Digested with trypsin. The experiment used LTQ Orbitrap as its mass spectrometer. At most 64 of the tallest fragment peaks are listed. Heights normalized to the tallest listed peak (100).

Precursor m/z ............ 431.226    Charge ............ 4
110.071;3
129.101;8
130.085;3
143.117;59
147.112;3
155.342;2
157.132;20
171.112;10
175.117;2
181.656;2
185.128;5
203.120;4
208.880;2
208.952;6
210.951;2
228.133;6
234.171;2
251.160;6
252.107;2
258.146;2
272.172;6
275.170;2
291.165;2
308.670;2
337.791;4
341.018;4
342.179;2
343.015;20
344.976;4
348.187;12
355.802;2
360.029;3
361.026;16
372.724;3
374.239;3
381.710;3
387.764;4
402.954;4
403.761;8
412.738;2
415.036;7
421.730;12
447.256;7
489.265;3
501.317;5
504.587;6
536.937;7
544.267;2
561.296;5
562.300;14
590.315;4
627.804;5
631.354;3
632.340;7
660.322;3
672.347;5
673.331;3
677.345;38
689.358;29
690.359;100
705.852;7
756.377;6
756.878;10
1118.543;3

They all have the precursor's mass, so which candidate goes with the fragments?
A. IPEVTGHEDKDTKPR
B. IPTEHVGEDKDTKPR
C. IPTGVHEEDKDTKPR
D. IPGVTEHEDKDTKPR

Candidate C.

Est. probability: 99%
Fragment ions: imm H (110.071); y1 (175.117); y4^2 (251.160); y2 (272.172); y5^2 (308.670); y6^2 (372.724); y14^4 (402.954); y7-NH3^2 (421.730); y4 (501.317); y13^3 (504.587); y14^3 (536.937); y10^2 (627.804); y11^2 (677.345); y12^2 (705.852); y13^2 (756.377); y13^2 iso1 (756.878)